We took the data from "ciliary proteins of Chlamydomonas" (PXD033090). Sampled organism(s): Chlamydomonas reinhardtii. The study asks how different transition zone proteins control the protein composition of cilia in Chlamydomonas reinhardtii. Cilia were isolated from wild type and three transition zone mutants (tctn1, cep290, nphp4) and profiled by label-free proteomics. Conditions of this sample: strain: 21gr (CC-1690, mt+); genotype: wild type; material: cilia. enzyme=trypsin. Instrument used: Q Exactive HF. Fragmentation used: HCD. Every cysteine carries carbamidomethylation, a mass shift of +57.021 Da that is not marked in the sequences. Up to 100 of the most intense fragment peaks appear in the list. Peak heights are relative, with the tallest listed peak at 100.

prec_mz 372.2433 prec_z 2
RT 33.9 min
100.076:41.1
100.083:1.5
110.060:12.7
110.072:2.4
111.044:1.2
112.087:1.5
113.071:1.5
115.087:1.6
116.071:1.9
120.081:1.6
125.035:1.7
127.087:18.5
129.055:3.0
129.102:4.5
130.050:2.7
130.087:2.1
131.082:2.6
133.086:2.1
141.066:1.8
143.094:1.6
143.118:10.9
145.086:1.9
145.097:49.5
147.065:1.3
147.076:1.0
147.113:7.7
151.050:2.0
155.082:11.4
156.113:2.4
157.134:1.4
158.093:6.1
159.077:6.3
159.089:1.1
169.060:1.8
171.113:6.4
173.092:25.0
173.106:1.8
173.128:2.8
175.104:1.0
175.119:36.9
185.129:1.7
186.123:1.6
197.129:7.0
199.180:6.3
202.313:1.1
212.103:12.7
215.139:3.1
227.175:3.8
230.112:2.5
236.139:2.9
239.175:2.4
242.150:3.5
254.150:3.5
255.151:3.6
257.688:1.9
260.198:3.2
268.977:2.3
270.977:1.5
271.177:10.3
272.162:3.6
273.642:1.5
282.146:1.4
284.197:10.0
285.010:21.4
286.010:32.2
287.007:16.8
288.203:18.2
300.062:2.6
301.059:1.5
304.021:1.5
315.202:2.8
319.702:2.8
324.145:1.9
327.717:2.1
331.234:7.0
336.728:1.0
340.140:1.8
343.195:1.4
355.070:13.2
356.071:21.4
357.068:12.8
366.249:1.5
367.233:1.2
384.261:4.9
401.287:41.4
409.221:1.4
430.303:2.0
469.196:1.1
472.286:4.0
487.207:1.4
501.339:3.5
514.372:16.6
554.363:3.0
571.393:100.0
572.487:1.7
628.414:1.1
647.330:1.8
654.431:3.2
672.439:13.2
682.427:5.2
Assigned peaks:
  175.12 y1 +R
  288.20 y2 +L
  401.29 y3 +L
  514.37 y4 +L
  257.69 y4²⁺
  571.39 y5 +G
  672.44 y6 +T
  336.73 y6²⁺
  173.09 b2 +AT
  230.11 b3 +G
  343.20 b4 +L
  158.09 y1-NH3
  271.18 y2-NH3
  384.26 y3-NH3
  554.36 y5-NH3
  654.43 y6-H2O
  327.72 y6-H2O²⁺
  155.08 b2-H2O
  212.10 b3-H2O
  145.10 a2
  315.20 a4
  131.08 internal-TG-CO
  141.07 internal-TG-H2O
  143.12 internal-GL-CO
  159.08 internal-TG
  171.11 internal-GL
  199.18 internal-LL-CO
  227.18 internal-LL
  254.15 internal-TGL-H2O
  272.16 internal-TGL
  284.20 internal-GLL
  112.09 imm(R-NH3)
Leading candidate: ATGLLLR
Assignment confidence: very strong
PTMs: none; Elemental formula: C33H62N10O9; Error: +2.6 ppm; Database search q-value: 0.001; Precursor neutral mass: 742.472 Da; Order not shown by the fragments: none